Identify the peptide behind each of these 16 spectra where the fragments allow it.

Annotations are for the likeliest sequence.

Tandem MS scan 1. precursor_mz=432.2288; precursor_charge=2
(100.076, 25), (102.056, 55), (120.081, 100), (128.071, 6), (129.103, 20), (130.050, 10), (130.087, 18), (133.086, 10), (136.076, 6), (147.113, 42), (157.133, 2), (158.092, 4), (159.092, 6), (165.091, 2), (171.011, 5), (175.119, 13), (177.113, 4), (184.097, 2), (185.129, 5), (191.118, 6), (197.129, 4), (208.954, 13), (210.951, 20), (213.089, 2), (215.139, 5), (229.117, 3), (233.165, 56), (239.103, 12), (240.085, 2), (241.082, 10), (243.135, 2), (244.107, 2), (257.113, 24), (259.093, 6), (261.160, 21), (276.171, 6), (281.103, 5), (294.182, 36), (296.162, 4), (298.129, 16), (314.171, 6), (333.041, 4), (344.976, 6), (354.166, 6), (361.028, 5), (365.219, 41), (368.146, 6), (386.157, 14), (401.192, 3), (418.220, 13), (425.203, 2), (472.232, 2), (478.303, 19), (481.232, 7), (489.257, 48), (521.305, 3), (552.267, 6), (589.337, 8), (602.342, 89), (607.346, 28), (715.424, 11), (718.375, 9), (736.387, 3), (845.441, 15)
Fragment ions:
ion	m/z
imm F	120.081
imm E	102.056
y1	147.113
y3	365.219
y2	294.182
y5	607.346
a1	100.076
b2	257.113
y1-H2O	129.103
y4	478.303
y1-NH3	130.087
b3	386.157
b2-H2O	239.103
int. EE-H2O	241.082
y6-H2O	718.375
y5-H2O	589.337
b4-H2O	481.232
int. EIA	314.171
b3-H2O	368.146
int. EE	259.093
y2-H2O	276.171
b1	128.071
b5-H2O	552.267
int. EI-CO	215.139
int. IA	185.129
int. EIA-H2O	296.162
a2	229.117
y6	736.387
int. EI	243.135
int. IA-CO	157.133
Possible sequences:
#1 (+27.99)-VEEIAFK (probable)
Theoretical neutral mass: 862.4436 Da | Protein: Acetyl-CoA carboxylase, putative (Tb08.10K10.720, Q57YR7) | Measured neutral mass: 862.443 Da | Order not fixed by the main ion series: none

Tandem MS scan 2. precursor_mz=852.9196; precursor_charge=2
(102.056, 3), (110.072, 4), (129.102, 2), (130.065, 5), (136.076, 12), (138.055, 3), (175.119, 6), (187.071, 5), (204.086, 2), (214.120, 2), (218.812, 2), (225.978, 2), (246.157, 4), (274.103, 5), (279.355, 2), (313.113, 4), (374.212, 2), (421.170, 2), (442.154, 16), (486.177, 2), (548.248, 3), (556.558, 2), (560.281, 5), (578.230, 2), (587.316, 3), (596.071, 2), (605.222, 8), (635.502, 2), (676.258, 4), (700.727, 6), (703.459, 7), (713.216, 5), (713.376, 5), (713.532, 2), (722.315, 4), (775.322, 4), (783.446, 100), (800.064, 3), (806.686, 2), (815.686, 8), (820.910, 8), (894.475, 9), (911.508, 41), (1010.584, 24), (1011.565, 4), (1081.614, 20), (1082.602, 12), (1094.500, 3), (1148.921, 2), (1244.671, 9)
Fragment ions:
ion	m/z
y7	783.446
y8	911.508
y9	1010.584
y10	1081.614
b5-H2O	442.154
imm Y	136.076
y11	1244.671
y8-NH3	894.475
b6-H2O	605.222
y1	175.119
b2	187.071
b3	274.103
y2	246.157
b7-H2O	676.258
b8-H2O	775.322
b4-H2O	313.113
a1	102.056
y5	587.316
int. GEYA	421.170
y3	374.212
int. VN	214.120
Possible sequences:
#1 EGSGEYAVQPVNVQAR picked at isotope +1 (secure)
Theoretical neutral mass: 1702.8275 Da | Protein: Ubiquitin-like domain-containing protein (Tb05.26K5.910, Q57ZT8) | Measured neutral mass: 1703.825 Da (M+1 peak) | Order not fixed by the main ion series: E1-G2, G4-E5, P10-V11, N12-V13

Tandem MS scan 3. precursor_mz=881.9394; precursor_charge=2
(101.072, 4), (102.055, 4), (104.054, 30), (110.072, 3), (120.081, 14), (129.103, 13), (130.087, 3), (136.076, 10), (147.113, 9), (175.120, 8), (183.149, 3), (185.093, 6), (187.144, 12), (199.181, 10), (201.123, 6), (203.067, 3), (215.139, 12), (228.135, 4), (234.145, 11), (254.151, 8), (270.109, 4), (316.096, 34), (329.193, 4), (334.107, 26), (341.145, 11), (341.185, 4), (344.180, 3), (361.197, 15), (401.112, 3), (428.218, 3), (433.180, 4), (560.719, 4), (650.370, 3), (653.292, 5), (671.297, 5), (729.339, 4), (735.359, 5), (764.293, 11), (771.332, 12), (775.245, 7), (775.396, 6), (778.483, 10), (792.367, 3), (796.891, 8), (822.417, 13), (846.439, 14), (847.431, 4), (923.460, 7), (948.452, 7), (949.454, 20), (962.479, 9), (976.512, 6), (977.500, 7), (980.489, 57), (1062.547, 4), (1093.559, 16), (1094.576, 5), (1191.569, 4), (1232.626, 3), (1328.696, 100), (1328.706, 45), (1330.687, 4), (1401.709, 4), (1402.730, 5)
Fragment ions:
ion	m/z
y14	1328.696
b3-H2O	316.096
imm M	104.054
b3	334.107
imm F	120.081
y8	846.439
int. VGP	254.151
y1	175.120
y7	775.396
imm E	102.055
y3	329.193
b4	433.180
int. AVG	228.135
b2	203.067
Possible sequences:
#1 DSMVPSGGALAFEAVGPR picked at isotope +2 (uncertain)
Measured neutral mass: 1761.864 Da (M+2 peak)

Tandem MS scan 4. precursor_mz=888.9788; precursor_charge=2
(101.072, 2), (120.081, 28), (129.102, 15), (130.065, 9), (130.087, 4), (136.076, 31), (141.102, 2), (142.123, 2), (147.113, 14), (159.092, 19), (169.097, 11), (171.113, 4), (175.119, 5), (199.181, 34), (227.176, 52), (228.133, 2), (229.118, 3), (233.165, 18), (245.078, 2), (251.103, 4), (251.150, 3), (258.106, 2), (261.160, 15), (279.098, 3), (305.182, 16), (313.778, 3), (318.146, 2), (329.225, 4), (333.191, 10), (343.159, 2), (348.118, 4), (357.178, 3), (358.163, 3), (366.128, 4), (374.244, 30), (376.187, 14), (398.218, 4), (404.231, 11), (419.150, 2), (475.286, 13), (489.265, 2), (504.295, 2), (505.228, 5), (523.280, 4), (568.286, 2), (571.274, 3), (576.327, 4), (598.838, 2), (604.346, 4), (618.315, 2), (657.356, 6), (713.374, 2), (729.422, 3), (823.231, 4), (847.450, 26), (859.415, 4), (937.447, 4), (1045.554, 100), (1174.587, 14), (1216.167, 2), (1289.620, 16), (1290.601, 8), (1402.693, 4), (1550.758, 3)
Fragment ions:
ion	m/z
y11	1045.554
b2	227.176
a2	199.181
b3	374.244
imm F	120.081
y9	847.450
int. LF-CO	233.165
y13	1289.620
y3	305.182
int. LF	261.160
y1-H2O	129.102
y12	1174.587
y1	147.113
int. FLD	376.187
y5	475.286
int. FLDE	505.228
y14	1402.693
y1-NH3	130.087
y11^2	523.280
int. GL	171.113
int. PTSGLD	571.274
int. LD	229.118
int. LDE	358.163
int. GLDA	357.178
int. DE	245.078
int. PTSG	343.159
Possible sequences:
#1 ILFLDEPTSGLDAVSAK picked at isotope +1 (secure)
Theoretical neutral mass: 1774.9353 Da | Protein: ABC transporter, putative (Tb08.26A17.190, Q57XF1) | Measured neutral mass: 1775.943 Da (M+1 peak) | Order not fixed by the main ion series: P7-T8, S9-D12, A13-V14, S15-A16

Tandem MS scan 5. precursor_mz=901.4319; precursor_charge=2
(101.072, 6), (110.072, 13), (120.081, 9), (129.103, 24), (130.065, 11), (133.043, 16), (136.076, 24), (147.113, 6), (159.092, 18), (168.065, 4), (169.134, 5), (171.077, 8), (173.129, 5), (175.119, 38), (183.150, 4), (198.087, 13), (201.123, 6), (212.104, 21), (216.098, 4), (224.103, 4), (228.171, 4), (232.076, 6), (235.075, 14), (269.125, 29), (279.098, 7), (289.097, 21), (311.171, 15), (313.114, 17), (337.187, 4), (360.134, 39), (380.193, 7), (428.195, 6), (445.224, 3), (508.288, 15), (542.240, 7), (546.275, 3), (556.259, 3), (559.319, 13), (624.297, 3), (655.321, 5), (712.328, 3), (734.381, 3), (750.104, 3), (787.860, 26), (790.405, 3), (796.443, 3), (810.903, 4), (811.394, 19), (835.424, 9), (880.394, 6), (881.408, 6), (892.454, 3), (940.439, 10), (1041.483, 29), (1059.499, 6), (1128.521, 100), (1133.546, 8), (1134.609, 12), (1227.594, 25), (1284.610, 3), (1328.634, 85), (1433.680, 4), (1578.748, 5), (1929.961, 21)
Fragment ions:
ion	m/z
y10	1128.521
y12	1328.634
b4	360.134
y1	175.119
y9	1041.483
y11	1227.594
b3	289.097
y7	811.394
imm C(cam)	133.043
y4	508.288
y8	940.439
imm F	120.081
a2	101.072
int. AC(+57.02)	232.076
int. TV	201.123
b7-H2O	655.321
int. TV-CO	173.129
b6-H2O	556.259
Possible sequences:
#1 GAC(+57.02)AITVSTETSDFSVR picked at isotope +1 (probable)
Theoretical neutral mass: 1799.8360 Da | Protein: Calpain-like cysteine peptidase, putative (Tb06.2N9.670, Q584X4) | Measured neutral mass: 1800.849 Da (M+1 peak) | Order not fixed by the main ion series: G1-C3, T11-D13, F14-V16

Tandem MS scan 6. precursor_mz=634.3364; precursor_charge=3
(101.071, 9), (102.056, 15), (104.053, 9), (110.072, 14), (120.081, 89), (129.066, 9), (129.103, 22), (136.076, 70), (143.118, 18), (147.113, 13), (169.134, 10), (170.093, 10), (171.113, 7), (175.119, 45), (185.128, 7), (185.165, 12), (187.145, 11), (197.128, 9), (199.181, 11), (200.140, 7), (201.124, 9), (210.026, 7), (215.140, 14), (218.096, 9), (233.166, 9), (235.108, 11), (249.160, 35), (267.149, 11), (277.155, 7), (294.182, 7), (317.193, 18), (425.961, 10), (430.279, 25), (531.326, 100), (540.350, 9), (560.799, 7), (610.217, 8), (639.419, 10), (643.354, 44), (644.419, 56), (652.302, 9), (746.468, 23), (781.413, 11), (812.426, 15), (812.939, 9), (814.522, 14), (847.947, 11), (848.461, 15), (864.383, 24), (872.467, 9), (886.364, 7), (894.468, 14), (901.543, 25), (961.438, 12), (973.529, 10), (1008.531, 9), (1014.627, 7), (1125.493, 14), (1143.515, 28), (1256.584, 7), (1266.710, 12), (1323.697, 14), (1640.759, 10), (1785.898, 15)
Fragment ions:
ion	m/z
y5	531.326
imm Y	136.076
y6	644.419
y1	175.119
a2	249.160
b10	1143.515
y4	430.279
y9	901.543
y3	317.193
int. GI-CO	143.118
y15^2	812.426
int. LT	215.140
b10-H2O	1125.493
y8	814.522
imm H	110.072
y12	1266.710
int. LT-CO	187.145
int. LS	201.124
imm Q	101.071
int. LT-H2O	197.128
b7	886.364
int. LA	185.128
y10	1014.627
b2	277.155
b11	1256.584
int. GI	171.113
Possible sequences:
#1 LYDNQHDLSGILTLAAR picked at isotope +1 (secure)
Theoretical neutral mass: 1898.9850 Da | Protein: Enolase, putative (Tb11.01.8100, Q381E5) | Measured neutral mass: 1899.987 Da (M+1 peak) | Order not fixed by the main ion series: L1-Y2, D3-Q5, H6-D7

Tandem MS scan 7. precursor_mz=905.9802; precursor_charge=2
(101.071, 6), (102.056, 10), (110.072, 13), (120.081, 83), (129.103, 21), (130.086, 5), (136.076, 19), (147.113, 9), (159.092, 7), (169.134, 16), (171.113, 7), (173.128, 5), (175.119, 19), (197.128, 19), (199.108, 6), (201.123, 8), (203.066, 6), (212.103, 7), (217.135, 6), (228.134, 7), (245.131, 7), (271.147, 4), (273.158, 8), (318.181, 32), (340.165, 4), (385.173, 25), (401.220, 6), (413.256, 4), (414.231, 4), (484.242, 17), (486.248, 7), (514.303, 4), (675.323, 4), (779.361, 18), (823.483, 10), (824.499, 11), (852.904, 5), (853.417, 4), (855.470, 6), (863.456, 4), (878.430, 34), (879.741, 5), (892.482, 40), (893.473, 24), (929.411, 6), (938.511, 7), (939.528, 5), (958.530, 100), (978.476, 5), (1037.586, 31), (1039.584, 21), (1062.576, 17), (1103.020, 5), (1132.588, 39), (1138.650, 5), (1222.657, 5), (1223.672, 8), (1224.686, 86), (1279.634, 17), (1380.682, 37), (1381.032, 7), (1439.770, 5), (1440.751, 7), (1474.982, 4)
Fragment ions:
ion	m/z
y9	958.530
imm F	120.081
y10	1132.588
y12	1380.682
b3	318.181
y1	175.119
y11	1279.634
b2	171.113
b4-H2O	413.256
b5-H2O	514.303
b7	853.417
Possible sequences:
#1 LGFLTFC(+71.04)PSNLGTTIR (uncertain)
Measured neutral mass: 1809.946 Da

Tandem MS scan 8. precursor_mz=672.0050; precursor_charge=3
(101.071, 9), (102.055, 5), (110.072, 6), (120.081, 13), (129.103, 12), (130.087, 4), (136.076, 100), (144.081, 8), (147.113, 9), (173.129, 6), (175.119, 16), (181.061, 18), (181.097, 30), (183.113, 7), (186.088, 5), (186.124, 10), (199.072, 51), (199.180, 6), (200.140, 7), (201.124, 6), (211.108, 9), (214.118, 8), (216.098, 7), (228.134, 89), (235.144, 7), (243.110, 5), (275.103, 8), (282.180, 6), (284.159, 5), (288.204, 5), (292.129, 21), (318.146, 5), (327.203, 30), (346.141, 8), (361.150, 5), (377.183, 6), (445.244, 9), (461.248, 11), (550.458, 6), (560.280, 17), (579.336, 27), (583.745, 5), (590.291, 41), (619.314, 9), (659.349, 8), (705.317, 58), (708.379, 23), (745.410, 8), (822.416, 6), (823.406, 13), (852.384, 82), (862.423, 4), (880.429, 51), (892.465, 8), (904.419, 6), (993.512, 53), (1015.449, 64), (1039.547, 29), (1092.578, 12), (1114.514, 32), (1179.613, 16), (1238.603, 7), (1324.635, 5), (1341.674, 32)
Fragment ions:
ion	m/z
imm Y	136.076
y8	993.512
y7	880.429
y4	579.336
y5	708.379
b2	292.129
y10	1179.613
y1	175.119
y6	823.406
y9	1092.578
imm Q	101.071
b2-NH3	275.103
b8-H2O	904.419
imm H	110.072
y2	288.204
b3-H2O	361.150
imm E	102.055
y7-H2O	862.423
Possible sequences:
#1 YQSLTNQSVLGDEPH(+57.02)LR (favoured)
Measured neutral mass: 2012.993 Da

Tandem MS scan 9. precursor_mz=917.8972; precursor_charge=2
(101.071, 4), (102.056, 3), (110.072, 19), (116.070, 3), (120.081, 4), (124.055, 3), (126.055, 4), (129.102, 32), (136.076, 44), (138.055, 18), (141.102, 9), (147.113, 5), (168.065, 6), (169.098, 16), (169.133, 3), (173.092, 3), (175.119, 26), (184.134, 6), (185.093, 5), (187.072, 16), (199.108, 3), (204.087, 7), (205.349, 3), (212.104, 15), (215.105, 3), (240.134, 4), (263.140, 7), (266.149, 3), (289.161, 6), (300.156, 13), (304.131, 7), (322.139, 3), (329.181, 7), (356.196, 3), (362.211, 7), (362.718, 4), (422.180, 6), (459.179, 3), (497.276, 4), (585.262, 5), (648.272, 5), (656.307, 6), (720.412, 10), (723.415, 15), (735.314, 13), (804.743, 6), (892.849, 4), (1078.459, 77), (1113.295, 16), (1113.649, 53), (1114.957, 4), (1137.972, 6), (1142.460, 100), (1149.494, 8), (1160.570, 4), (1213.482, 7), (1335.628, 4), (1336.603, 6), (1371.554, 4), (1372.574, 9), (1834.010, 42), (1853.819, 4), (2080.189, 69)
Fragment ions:
ion	m/z
y9	1142.460
y9-CH4SO	1078.459
imm Y	136.076
y1	175.119
b2	187.072
y6	735.314
b3	300.156
y10-CH4SO	1149.494
int. YGT-H2O	304.131
y10	1213.482
y3	422.180
y5	648.272
y12	1371.554
int. YGT	322.139
a1	102.056
Possible sequences:
#1 EGIYGTAPYM(+15.99)SPESC(+57.02)R picked at isotope +1 (secure)
Theoretical neutral mass: 1832.7709 Da | Protein: mitogen-activated protein kinase kinase (Tb11.02.4530, Q385A0) | Measured neutral mass: 1833.780 Da (M+1 peak) | Order not fixed by the main ion series: E1-G2, G5-T6, P8-M10, P12-E13, S14-C15

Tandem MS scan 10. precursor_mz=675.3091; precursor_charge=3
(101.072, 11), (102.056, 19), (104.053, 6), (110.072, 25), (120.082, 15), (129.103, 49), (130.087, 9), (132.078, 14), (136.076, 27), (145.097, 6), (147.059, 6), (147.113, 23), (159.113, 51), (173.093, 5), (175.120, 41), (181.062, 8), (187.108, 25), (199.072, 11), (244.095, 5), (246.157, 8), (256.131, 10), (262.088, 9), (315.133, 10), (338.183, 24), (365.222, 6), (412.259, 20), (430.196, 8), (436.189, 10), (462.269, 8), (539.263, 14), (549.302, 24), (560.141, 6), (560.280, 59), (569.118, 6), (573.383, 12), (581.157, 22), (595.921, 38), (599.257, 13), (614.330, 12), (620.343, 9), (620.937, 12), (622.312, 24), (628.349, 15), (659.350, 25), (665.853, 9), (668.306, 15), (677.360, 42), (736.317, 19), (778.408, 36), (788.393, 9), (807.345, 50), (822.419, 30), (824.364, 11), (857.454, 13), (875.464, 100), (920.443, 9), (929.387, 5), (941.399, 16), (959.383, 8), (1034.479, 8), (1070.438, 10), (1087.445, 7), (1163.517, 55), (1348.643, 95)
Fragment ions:
ion	m/z
b2^2	129.103
y1	175.120
imm Y	136.076
imm E	102.056
y8	941.399
y5	668.306
imm F	120.082
y4	539.263
y9	1070.438
Possible sequences:
#1 KKGYFAGAEEGSEEYNSR picked at isotope +2 (probable)
Theoretical neutral mass: 2020.9126 Da | Protein: STI1 domain-containing protein (Tb06.4F7.320, Q585Z8) | Measured neutral mass: 2022.905 Da (M+2 peak) | Order not fixed by the main ion series: G3-E9, G11-E13, Y15-S17

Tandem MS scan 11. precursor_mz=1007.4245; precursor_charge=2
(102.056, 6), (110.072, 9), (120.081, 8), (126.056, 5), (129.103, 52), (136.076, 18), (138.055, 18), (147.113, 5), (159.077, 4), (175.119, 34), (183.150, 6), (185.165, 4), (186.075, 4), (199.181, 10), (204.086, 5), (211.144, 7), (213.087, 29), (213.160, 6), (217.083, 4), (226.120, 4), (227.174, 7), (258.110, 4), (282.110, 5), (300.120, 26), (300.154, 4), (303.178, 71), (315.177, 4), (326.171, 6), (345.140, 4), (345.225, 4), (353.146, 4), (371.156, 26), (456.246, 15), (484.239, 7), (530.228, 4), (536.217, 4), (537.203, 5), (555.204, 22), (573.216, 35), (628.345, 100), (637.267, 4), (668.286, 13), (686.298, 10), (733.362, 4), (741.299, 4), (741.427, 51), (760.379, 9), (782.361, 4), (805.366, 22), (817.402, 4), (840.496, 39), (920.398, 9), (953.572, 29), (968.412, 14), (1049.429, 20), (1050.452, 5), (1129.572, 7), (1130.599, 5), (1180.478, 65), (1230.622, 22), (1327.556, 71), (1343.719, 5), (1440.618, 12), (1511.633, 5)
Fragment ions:
ion	m/z
y11	1327.556
y10	1180.478
b6	573.216
y1	175.119
int. PDSA	371.156
b3	300.120
b6-H2O	555.204
y7	805.366
y9	1049.429
b7-H2O	668.286
y12	1440.618
b7	686.298
y8	920.398
imm F	120.081
int. PDSAI	484.239
imm E	102.056
b3-H2O	282.110
y3	345.225
Possible sequences:
#1 SDPDSAIFMEDSEEDVAR picked at isotope +1 (secure)
Theoretical neutral mass: 2011.8317 Da | Protein: tyrosine--tRNA ligase (Tb07.28B13.380, Q57WH7) | Measured neutral mass: 2012.834 Da (M+1 peak) | Order not fixed by the main ion series: S1-P3, D4-A6, S12-D15, V16-A17

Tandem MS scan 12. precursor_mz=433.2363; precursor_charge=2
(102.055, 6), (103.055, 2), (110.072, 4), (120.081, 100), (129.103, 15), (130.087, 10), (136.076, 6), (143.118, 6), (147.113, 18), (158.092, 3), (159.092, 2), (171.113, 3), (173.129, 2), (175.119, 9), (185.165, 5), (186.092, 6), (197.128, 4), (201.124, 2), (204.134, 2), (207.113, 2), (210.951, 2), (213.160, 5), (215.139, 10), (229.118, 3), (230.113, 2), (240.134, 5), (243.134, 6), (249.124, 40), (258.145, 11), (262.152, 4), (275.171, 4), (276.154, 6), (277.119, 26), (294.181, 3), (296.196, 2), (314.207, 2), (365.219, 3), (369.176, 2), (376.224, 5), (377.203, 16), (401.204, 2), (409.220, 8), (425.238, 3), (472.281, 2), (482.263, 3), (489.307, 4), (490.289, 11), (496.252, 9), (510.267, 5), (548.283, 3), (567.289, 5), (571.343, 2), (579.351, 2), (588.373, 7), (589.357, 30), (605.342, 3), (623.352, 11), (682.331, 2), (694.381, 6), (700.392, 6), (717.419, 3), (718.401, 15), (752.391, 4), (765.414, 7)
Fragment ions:
ion	m/z
imm F	120.081
a2	249.124
y5	589.357
b2	277.119
y1	147.113
y3	377.203
y6	718.401
y1-H2O	129.103
y4	490.289
y2-H2O	258.145
y1-NH3	130.087
int. LT	215.139
imm E	102.055
y6-H2O	700.392
y2	276.154
int. VL	213.160
int. VL-CO	185.165
int. LT-H2O	197.128
int. EV	229.118
int. VLT-H2O	296.196
y4-H2O	472.281
int. VLT	314.207
y5-H2O	571.343
int. EV-CO	201.124
Possible sequences:
#1 FEVLTQ(+0.98)K (secure)
Theoretical neutral mass: 864.4593 Da | Protein: Variant surface glycoprotein MITAT 1.2 (P26332) | Measured neutral mass: 864.458 Da | Order not fixed by the main ion series: none

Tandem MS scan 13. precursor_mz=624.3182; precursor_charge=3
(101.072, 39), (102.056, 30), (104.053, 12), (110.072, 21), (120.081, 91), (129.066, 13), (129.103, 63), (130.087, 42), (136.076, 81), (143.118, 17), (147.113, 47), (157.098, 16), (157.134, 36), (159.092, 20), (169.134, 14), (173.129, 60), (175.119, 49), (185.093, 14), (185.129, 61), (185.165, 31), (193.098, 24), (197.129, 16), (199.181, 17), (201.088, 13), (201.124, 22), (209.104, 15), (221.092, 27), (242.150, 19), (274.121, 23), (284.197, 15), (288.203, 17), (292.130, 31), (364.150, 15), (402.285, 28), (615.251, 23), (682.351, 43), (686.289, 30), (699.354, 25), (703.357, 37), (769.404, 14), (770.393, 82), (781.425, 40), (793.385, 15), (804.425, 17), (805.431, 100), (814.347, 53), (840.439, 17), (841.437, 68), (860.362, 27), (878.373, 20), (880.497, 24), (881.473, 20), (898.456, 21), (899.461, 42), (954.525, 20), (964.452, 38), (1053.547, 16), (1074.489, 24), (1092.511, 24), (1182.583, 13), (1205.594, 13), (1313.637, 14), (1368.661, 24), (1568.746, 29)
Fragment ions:
ion	m/z
y7	805.431
imm F	120.081
b2	185.129
y1	175.119
a2	157.134
imm E	102.056
y13-H2O	1568.746
imm H	110.072
y9	1053.547
b3	284.197
y11	1313.637
y10	1182.583
imm M	104.053
Possible sequences:
#1 LAVLC(+57.02)METFPHEIGPR picked at isotope +1 (probable)
Theoretical neutral mass: 1868.9277 Da | Protein: Uncharacterized protein (Tb06.3A7.840, Q585B8) | Measured neutral mass: 1869.933 Da (M+1 peak) | Order not fixed by the main ion series: L1-A2, L4-C5, T8-F9, P10-P15

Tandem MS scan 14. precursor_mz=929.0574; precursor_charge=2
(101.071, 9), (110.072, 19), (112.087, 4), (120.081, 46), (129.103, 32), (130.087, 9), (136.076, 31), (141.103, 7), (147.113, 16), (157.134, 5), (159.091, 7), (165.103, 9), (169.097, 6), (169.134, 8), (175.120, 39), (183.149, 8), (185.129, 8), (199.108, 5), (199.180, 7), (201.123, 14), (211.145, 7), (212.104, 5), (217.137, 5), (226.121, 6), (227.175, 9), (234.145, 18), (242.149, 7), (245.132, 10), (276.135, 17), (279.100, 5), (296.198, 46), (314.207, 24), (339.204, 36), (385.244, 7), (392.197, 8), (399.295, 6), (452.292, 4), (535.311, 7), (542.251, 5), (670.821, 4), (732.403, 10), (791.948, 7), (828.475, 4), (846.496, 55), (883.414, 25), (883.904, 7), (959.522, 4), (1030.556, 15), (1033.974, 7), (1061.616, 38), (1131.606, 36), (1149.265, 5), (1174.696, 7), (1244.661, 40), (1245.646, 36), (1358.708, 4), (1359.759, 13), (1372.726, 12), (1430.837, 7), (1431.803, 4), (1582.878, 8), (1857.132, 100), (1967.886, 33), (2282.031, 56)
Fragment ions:
ion	m/z
y8	846.496
b3-H2O	296.198
y10	1061.616
y1-H2O	129.103
b3	314.207
y2	234.145
y1	147.113
b2	201.123
y13	1359.759
y7-NH3	732.403
y1-NH3	130.087
int. SLLA	385.244
y5	535.311
y11	1174.696
y14	1430.837
y8-H2O	828.475
Possible sequences:
#1 LSLLANALSKPTLTSLSK (secure)
Theoretical neutral mass: 1856.0983 Da | Measured neutral mass: 1856.100 Da | Order not fixed by the main ion series: L1-S2, N6-A7, S9-K10, P11-L13, T14-L16

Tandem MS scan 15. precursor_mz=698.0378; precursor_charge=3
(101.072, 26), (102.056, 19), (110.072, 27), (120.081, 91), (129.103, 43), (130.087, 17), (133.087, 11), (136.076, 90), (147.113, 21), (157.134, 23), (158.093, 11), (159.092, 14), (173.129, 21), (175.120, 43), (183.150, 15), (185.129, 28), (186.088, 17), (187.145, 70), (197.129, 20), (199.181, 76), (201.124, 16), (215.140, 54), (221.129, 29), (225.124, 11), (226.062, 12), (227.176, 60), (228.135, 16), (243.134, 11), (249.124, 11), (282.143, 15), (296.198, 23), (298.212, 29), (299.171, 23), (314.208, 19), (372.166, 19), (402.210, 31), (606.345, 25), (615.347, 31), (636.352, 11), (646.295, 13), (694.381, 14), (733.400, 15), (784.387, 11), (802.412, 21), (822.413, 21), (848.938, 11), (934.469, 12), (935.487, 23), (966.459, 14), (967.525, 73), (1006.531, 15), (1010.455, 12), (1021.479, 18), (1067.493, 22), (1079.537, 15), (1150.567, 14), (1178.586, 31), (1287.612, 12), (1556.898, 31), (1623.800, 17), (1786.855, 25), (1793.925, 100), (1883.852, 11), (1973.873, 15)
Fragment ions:
ion	m/z
y16	1793.925
imm F	120.081
y1	175.120
imm H	110.072
a1	101.072
b3	299.171
imm E	102.056
b2	186.088
b3-NH3	282.143
y9	1079.537
y8	966.459
y10	1150.567
a2	158.093
y15^2	848.938
Possible sequences:
#1 QGIPPQALHALFAEESVER (favoured)
Measured neutral mass: 2091.092 Da

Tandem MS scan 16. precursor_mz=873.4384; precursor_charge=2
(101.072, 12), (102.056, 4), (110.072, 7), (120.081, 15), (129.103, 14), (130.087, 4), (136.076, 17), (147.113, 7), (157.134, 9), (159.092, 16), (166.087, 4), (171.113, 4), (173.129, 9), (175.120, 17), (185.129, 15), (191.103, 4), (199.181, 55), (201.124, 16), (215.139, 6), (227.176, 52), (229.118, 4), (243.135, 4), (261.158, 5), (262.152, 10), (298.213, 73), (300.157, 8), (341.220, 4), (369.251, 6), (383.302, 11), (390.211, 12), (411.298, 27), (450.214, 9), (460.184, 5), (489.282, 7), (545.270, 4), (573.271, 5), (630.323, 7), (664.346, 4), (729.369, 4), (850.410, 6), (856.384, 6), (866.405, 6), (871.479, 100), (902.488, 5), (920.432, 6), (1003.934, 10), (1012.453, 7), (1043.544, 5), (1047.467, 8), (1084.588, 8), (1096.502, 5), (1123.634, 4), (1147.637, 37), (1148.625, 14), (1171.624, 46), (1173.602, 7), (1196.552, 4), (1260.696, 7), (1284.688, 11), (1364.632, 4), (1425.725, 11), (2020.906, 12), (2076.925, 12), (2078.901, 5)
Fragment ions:
ion	m/z
y8	871.479
y11	1171.624
y1	175.120
imm W	159.092
y4	390.211
y10	1084.588
y5	489.282
b8-NH3	856.384
b5	573.271
b4	460.184
imm E	102.056
a5	545.270
Possible sequences:
#1 GSEWISNVPWVVGTGR picked at isotope +2 (favoured)
Measured neutral mass: 1744.862 Da (M+2 peak)

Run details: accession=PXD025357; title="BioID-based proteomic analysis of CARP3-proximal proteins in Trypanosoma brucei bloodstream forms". Sample: Trypanosoma brucei. BioID streptavidin enrichment; short SDS-PAGE single band, reduction, alkylation, in-gel trypsin digest; nanoLC C18 108 min gradient on Q Exactive, positive mode, top-12 data-dependent HCD. Enzymatic digestion was performed using trypsin. Measurements were performed with Q Exactive as the instrument. Charge deconvolution was applied to those fragments whose charge was readable.